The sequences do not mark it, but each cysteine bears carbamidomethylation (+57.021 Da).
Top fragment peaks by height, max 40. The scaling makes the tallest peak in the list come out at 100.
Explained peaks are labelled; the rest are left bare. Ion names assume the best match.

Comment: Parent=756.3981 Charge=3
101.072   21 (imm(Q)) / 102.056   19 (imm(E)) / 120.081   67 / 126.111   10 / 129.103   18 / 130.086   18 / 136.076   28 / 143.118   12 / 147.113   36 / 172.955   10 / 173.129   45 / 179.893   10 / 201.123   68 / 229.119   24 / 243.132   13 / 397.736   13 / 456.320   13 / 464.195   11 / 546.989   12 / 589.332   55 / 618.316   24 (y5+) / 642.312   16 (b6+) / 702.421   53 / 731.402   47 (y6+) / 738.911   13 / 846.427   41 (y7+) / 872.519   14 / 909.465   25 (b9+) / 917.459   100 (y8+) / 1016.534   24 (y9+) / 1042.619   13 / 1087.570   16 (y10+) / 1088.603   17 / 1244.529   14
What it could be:
1. AAEQELPGLLSAAVADLQSEVR, probability 0.90
Bonds covered: 8 of 21
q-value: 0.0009
Taxon: Trypanosoma brucei
Order taken from the database: A1-L6, P7-L9, L10-A12, Q18-R22

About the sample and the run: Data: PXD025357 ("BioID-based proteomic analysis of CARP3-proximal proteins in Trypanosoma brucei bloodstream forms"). Sample origin: Trypanosoma brucei. Sample conditions: material: cells; time: bloodstream form. Enzyme used for proteolysis: trypsin. Source instrument: Q Exactive. Fragment m/z values are singly charged equivalents where a charge could be assigned, and as recorded otherwise.